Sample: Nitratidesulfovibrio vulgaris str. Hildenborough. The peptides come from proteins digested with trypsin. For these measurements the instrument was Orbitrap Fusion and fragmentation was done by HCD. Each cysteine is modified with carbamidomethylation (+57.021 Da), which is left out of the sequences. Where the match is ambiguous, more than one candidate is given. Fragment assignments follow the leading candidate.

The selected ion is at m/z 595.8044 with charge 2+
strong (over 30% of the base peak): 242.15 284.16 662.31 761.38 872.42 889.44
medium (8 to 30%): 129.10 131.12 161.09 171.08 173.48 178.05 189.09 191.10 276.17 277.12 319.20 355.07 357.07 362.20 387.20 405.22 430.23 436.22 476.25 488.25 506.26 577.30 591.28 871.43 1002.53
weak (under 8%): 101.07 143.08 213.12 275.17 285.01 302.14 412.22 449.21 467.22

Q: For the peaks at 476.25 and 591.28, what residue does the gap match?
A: That is a gap of 115.03, so it matches aspartate (D) (residue mass 115.03).

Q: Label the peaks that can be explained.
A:
y8	761.38
y7	662.31
y9-NH3	872.42
internal LQ	242.15
b3-H2O	284.16
y9	889.44
y1-H2O	129.10
y6	591.28
y5	476.25
b2	189.09
y9-H2O++	436.22
y10	1002.53
a2	161.09
y4	362.20
b4	430.23
b2-H2O	171.08
y9-H2O	871.43
y3	275.17
immonium Q	101.07
b4-H2O	412.22

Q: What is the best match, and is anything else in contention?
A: STLQVADNSGAK, 0.99

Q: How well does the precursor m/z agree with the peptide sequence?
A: Using the theoretical m/z of 595.8042, one obtains an error of +0.3 ppm.